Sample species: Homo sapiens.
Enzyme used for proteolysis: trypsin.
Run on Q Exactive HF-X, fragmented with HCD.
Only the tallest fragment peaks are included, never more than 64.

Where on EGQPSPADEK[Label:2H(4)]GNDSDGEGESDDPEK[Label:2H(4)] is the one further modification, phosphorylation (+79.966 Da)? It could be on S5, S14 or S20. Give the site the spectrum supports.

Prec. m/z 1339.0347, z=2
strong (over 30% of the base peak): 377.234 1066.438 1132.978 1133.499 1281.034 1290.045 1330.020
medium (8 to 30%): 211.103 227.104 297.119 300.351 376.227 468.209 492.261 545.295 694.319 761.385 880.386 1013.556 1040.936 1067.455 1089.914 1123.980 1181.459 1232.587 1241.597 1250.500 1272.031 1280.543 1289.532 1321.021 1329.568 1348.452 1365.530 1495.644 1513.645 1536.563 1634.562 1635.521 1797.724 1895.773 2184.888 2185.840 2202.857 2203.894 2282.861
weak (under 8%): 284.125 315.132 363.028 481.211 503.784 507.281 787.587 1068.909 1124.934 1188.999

Judged by y6 at 694.319, y8 at 880.386 and y10 at 1066.438, the fit is to S14 and not to S20. Localization to S14 is in line with y20²⁺ at 1089.914, b13 at 1329.568 and y15 at 1634.562; localization to S5 is not. The modification is on S14: EGQPSPADEK[Label:2H(4)]GNDS[Phospho]DGEGESDDPEK[Label:2H(4)].

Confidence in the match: very high, 99%
Ions assigned: internal PE = 227.10, internal PAD = 284.13, b3-H2O = 297.12, b3 = 315.13, y3 = 377.23, internal PSPAD = 468.21, b5-H2O = 481.21, y4 = 492.26, y6 = 694.32, y8 = 880.39, y20-H3PO4²⁺ = 1040.94, y10 = 1066.44, y20²⁺ = 1089.91, y21-NH3²⁺ = 1124.93, y22-H3PO4²⁺ = 1132.98, y11 = 1181.46, y12-H3PO4 = 1250.50, precursor-H3PO4²⁺ = 1290.05, b13 = 1329.57, precursor-H2O²⁺ = 1330.02, y12 = 1348.45, y13-H3PO4 = 1365.53, b15-H3PO4 = 1513.65, y15-H3PO4 = 1536.56, y15 = 1634.56, y17-H3PO4 = 1797.72, b21 = 2185.84, b22-H3PO4 = 2202.86